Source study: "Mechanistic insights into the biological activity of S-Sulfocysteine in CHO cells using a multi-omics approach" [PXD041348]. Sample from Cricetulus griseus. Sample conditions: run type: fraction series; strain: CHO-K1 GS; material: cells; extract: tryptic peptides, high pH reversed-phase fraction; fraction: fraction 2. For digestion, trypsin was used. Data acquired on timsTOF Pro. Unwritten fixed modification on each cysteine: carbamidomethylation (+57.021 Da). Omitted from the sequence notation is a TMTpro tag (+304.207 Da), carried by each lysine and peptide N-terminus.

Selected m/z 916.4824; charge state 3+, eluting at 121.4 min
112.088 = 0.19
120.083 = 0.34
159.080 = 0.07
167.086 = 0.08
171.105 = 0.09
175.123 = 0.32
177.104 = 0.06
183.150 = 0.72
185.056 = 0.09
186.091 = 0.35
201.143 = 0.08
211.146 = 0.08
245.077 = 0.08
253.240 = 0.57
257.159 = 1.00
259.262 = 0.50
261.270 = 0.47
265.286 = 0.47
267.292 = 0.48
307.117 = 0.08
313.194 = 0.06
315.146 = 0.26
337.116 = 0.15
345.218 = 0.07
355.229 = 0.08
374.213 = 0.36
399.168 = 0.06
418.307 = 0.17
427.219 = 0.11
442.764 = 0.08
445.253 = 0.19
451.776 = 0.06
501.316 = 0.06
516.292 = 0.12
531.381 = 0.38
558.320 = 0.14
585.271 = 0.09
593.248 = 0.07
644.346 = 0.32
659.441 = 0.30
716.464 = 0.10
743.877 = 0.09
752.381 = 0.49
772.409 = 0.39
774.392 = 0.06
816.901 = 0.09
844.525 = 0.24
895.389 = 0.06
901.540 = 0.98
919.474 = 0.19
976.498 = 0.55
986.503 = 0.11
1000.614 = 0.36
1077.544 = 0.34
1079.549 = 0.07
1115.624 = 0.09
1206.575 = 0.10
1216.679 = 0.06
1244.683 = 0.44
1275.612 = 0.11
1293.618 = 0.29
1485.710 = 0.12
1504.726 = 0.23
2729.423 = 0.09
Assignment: IIQGQGVDEPLSETGFQQAAAAGR
How sure: confident
Error: +1.6 ppm | Share of listed intensity explained: 54% | Organism: Cricetulus griseus | Observed mass: 2746.425 Da
Assigned peaks:
imm. R-NH3: 112.088
imm. F: 120.083
int. PL-CO: 183.150
int. PL: 211.146
int. DE: 245.077
y4: 374.213
int. EPLS: 427.219
y5: 445.253
y6: 516.292
b2: 531.381
y7: 644.346
b3: 659.441
b4: 716.464
y15-NH3(2+): 743.877
y15(2+): 752.381
y8: 772.409
y16(2+): 816.901
b5: 844.525
b6: 901.540
y9: 919.474
y10: 976.498
b7: 1000.614
y11: 1077.544
b8: 1115.624
y12: 1206.575
a9: 1216.679
b9: 1244.683
y13-H2O: 1275.612
y13: 1293.618